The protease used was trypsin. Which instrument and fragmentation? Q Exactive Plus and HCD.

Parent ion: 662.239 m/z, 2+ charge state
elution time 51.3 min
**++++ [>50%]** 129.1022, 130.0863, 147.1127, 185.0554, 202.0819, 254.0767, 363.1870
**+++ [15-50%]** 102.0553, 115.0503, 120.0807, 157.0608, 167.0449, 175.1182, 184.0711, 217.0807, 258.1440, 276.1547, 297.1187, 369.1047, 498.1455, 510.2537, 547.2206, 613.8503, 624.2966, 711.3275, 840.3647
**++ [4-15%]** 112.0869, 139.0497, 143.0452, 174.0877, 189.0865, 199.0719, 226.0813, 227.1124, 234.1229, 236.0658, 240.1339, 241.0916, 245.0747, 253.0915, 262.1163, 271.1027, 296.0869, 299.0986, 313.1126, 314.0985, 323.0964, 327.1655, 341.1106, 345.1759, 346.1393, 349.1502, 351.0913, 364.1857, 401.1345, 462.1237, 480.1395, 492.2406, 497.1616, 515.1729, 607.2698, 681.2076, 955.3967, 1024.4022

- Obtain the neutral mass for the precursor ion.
  Neutral mass: 1322.463 Da; formula: (m/z − 1.00728) × 2.

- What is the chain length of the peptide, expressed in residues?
  The peptide has 11 residues.

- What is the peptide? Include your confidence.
  SNS[+79.9663]DESNFSEK (probable)

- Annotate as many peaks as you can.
  y1-H2O+	129.10
b2-NH3+	185.06
y1+	147.11
b2+	202.08
y1-NH3+	130.09
y3+	363.19
y6+	711.33
y2-H2O+	258.14
imm(F)	120.08
y4+	510.25
y2+	276.15
imm(E)	102.06
b2-H2O+	184.07
y5+	624.30
y7+	840.36
internal-ES	217.08
b3-H3PO4+	271.10
internal-SNF	349.15
b5-H3PO4+	515.17
a2+	174.09
internal-ES-H2O	199.07
internal-NF	262.12
y3-H2O+	345.18
internal-NF-CO	234.12
internal-ES-CO	189.09
y8+	955.40
y4-H2O+	492.24
internal-DE	245.07
y5-NH3+	607.27